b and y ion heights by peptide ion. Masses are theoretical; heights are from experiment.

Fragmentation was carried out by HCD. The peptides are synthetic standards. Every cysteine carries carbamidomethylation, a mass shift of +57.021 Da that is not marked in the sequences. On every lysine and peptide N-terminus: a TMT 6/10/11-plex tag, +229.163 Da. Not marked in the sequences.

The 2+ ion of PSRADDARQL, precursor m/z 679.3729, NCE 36
260.160 | 4 <y2>
414.255 | 2 <b2>
436.227 | 7 <b6(2+)>
487.299 | 100 <y4>
549.796 | 29 <b8(2+)>
602.326 | 29 <y5>
613.826 | 11 <b9(2+)>
717.353 | 2 <y6>
756.420 | 25 <b5>
788.390 | 3 <y7>
871.447 | 82 <b6>

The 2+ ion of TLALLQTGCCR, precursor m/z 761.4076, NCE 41
175.119 | 42 <y1>
331.218 | 74 <b1>
335.150 | 11 <y2>
444.302 | 57 <b2>
515.339 | 100 <b3>
552.202 | 14 <y4>
628.423 | 82 <b4>
653.249 | 14 <y5>
741.507 | 24 <b5>
781.308 | 10 <y6>
869.566 | 11 <b6>
894.392 | 14 <y7>
1007.476 | 11 <y8>
1078.513 | 17 <y9>
1191.597 | 13 <y10>

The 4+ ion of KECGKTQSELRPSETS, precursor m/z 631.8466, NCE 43
106.050 | 15 <y1>
207.098 | 23 <y2>
294.218 | 13 <b1(2+)>
358.739 | 29 <b2(2+)>
430.932 | 10 <b5(3+)>
438.754 | 10 <b3(2+)>
464.614 | 10 <b6(3+)>
507.301 | 19 <b7(3+)>
520.225 | 21 <y5>
536.311 | 17 <b8(3+)>
579.325 | 63 <b9(3+)>
587.428 | 8 <b1>
617.020 | 21 <b10(3+)>
676.326 | 8 <y6>
773.430 | 10 <b14(3+)>
789.410 | 100 <y7>
824.939 | 8 <y13(2+)>
868.484 | 15 <b9(2+)>
904.954 | 10 <y14(2+)>
918.453 | 10 <y8>
925.026 | 13 <b10(2+)>
969.475 | 8 <y15(2+)>
1005.485 | 17 <y9>
1133.543 | 12 <y10>
1234.591 | 13 <y11>

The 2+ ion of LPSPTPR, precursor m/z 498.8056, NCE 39
175.119 | 16 <y1>
272.172 | 13 <y2>
327.682 | 2 <y6(2+)>
343.254 | 73 <b1>
440.307 | 2 <b2>
470.272 | 10 <y4>
527.339 | 31 <b3>
557.304 | 4 <y5>
654.357 | 100 <y6>
725.440 | 22 <b5>

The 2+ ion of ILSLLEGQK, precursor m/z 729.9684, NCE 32
343.254 | 97 <b1>
376.276 | 36 <y1>
456.338 | 65 <b2>
504.334 | 14 <y2>
543.370 | 43 <b3>
558.845 | 3 <y8(2+)>
561.356 | 90 <y3>
656.454 | 50 <b4>
690.398 | 64 <y4>
769.539 | 49 <b5>
803.482 | 60 <y5>
898.581 | 59 <b6>
916.567 | 30 <y6>
955.603 | 11 <b7>
1003.599 | 72 <y7>
1083.661 | 20 <b8>
1116.683 | 100 <y8>

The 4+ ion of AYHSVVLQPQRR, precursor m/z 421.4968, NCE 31
175.119 | 20 <y1>
278.669 | 6 <y4(2+)>
301.168 | 31 <b3(2+)>
301.207 | 29 <b1>
342.699 | 3 <y5(2+)>
344.684 | 25 <b4(2+)>
394.219 | 10 <b5(2+)>
399.241 | 19 <y6(2+)>
407.239 | 5 <y10(3+)>
443.753 | 12 <b6(2+)>
448.775 | 57 <y7(2+)>
464.271 | 92 <b2>
498.309 | 47 <y8(2+)>
500.295 | 3 <b7(2+)>
503.623 | 5 <b11(3+)>
541.825 | 100 <y9(2+)>
556.331 | 11 <y4>
601.330 | 9 <b3>
610.355 | 5 <y10(2+)>
684.390 | 3 <y5>
688.362 | 3 <b4>
691.886 | 2 <y11(2+)>
797.474 | 2 <y6>
896.542 | 1 <y7>